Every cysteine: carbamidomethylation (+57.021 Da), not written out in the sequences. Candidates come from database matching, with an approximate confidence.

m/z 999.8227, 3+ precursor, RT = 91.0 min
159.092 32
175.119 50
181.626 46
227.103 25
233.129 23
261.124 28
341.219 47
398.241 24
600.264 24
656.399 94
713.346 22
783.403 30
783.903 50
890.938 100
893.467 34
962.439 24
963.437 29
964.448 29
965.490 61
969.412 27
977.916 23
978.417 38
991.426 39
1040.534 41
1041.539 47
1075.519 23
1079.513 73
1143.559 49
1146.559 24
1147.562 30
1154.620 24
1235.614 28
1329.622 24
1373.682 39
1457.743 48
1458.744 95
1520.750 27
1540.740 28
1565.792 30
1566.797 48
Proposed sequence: EGQDVALKPDSEYPEWLFHMNLGPPK [high]
Calculated mass: 2996.4378 Da | Error: +2.8 ppm | Intensity explained: 29% | Bonds covered: 7 of 25 | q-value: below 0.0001 | Protein match: Large ribosomal subunit protein mL54 (Mrpl54, G3HSK8) | Protein positions: 80-105 | Observed mass: 2996.446 Da | Order not fixed by the main ion series: E1-A6, K8-Y13, P14-L17, H19-L22, P24-K26
Assigned peaks: 159.092 [Imm-W], 341.219 [y3+], 398.241 [y4+], 600.264 [b6+], 713.346 [b7+], 783.403 [y13++], 783.903 [y13++ isotope], 893.467 [y8+], 964.448 [y16-NH3++], 1040.534 [y9+], 1041.539 [y9+ isotope], 1565.792 [y13+], 1566.797 [y13+ isotope]

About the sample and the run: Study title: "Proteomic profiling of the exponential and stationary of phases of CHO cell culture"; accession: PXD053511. organism=Cricetulus griseus. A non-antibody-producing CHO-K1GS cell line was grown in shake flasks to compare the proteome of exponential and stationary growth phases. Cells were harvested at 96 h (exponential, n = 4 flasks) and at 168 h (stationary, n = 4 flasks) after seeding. Digestion was done with trypsin. Recorded with HCD fragmentation (instrument: Orbitrap Eclipse).